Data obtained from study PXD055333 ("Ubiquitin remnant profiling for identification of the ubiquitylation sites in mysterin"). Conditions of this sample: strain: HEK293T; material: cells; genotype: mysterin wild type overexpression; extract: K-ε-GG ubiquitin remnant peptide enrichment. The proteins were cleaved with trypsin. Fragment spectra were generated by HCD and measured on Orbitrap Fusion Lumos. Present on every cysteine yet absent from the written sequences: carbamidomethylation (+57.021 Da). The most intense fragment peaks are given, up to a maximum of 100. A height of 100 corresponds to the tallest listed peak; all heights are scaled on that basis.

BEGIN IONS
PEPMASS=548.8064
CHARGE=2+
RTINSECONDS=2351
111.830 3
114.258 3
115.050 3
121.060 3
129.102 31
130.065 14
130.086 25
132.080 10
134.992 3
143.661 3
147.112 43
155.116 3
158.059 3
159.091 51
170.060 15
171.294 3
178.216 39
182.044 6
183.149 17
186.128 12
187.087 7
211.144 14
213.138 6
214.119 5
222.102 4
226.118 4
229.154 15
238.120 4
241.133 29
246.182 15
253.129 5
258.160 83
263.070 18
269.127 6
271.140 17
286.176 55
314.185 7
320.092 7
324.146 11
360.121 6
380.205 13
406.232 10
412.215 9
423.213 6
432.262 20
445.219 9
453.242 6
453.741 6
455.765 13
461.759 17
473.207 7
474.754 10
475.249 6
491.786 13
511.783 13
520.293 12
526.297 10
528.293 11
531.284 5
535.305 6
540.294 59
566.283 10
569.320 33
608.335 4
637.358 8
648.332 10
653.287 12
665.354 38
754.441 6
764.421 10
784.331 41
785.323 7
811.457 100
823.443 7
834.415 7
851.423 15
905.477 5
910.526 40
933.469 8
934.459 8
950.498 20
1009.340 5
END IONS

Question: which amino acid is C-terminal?
That is lysine (K).

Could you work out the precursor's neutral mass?
With 1.00728 as the proton mass, (m/z − 1.00728) × 2 = 1095.598 Da.

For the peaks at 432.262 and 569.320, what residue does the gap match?
The residue mass of histidine (H) is 137.059, which matches the gap of 137.058.

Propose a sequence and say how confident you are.
WVK(gg)HWVK
How sure: 99%
Competing matches: none in contention

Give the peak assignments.
129.102 y1-H2O
130.086 y1-NH3
147.112 y1
159.091 imm W
229.154 y2-NH3
246.182 y2
258.160 a2
324.146 int. HW
380.205 int. K(gg)H
406.232 y5²⁺
423.213 int. HWV
432.262 y3
455.765 y6²⁺
528.293 b3
540.294 precursor-NH3²⁺
566.283 int. K(gg)HW
569.320 y4
637.358 a4
648.332 b4-NH3
665.354 b4
811.457 y5
834.415 b5-NH3
851.423 b5
910.526 y6
933.469 b6-NH3
950.498 b6

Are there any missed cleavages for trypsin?
Missed sites: 0.

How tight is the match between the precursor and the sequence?
Theoretical m/z 548.8062; mass error +0.4 ppm.

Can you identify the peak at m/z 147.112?
m/z 147.112 is due to y1, that is, the last residue (K), charge 1+.